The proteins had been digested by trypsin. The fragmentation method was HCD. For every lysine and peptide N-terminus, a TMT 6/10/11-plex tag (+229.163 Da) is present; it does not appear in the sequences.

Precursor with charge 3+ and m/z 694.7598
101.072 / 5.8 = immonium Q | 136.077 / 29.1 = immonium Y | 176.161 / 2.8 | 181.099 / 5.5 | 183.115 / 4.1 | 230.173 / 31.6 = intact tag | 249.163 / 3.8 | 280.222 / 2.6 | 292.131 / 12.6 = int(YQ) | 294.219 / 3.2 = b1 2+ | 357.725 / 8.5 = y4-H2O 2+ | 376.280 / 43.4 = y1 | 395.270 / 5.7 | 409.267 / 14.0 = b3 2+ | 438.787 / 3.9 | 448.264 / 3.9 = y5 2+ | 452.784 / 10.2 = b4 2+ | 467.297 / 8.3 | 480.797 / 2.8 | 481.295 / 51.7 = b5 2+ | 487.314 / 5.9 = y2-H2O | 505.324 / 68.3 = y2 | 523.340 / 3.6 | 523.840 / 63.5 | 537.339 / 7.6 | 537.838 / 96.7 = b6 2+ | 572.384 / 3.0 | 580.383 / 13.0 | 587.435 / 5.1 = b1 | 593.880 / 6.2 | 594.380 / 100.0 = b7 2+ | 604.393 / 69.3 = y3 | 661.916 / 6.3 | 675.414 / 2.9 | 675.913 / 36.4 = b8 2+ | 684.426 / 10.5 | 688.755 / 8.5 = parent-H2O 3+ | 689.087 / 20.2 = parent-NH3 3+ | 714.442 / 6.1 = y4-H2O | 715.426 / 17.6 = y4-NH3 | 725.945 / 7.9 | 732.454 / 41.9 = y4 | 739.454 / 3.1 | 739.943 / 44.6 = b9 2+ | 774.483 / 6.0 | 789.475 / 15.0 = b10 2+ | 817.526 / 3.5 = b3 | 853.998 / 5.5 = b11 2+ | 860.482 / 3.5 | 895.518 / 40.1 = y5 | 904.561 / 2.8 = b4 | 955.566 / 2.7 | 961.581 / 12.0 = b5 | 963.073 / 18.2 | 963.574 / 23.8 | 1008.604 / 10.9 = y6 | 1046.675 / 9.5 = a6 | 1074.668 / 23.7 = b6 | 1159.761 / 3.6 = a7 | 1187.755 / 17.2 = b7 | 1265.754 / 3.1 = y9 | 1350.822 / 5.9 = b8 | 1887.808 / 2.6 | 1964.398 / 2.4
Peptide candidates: {"KTESGLLYQVEK": "very high, 99%"}
Modified residues: only the fixed ones | Formula: C86[13C]12H163N18[15N]3O27 | Error: +11.3 ppm | Matched intensity: 80% | Bonds covered: 10 of 11 | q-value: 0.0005 | Observed mass: 2081.258 Da | Residues the ladder does not order: T2-E3